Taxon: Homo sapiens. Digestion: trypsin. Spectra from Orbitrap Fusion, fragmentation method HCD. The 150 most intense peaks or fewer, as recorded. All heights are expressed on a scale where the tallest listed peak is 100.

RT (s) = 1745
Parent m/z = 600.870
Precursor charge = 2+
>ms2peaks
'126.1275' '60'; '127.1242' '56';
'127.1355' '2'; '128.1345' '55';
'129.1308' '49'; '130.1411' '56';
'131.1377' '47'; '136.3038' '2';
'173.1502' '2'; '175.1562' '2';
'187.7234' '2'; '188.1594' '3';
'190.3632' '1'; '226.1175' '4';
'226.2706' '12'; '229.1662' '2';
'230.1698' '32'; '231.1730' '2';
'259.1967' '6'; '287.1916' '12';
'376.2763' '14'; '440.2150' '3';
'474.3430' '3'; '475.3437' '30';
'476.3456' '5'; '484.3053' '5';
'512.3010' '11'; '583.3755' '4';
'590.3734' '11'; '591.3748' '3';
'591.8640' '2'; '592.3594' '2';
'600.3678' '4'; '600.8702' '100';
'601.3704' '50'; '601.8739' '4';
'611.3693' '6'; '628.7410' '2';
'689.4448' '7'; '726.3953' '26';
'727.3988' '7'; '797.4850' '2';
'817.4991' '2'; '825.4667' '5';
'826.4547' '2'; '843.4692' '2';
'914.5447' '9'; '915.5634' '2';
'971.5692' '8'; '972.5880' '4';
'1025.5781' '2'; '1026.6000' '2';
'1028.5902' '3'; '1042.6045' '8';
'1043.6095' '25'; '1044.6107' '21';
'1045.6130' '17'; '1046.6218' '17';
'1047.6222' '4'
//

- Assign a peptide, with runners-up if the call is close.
  * (+229.16)-GPQVDVK(+229.16) (confidence 0.99)

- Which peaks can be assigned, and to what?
  126.13: reporter
127.12: reporter
127.14: reporter
128.13: reporter
129.13: reporter
130.14: reporter
131.14: reporter
226.12: internal-PQ
230.17: whole tag
231.17: whole tag isotope
259.20: a(1)+
287.19: b(1)+
376.28: y(1)+
440.22: internal-PQVD
475.34: y(2)+
476.35: y(2)+ isotope
484.31: a(3)+
512.30: b(3)+
583.38: a(4)+
590.37: y(3)+
591.37: y(3)+ isotope
591.86: precursor-H2O++
600.87: precursor++
601.37: precursor++ isotope
601.87: precursor++ 2nd isotope
611.37: b(4)+
689.44: y(4)+
726.40: b(5)+
727.40: b(5)+ isotope
817.50: y(5)+
825.47: b(6)+
914.54: y(6)+

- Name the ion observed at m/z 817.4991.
  mz=817.4991; ion=y(5)+; description=the last 5 residues (QVDVK), charge 1+

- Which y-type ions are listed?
  y1, y2, y3, y4, y5 and y6.

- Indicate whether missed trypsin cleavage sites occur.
  No missed sites.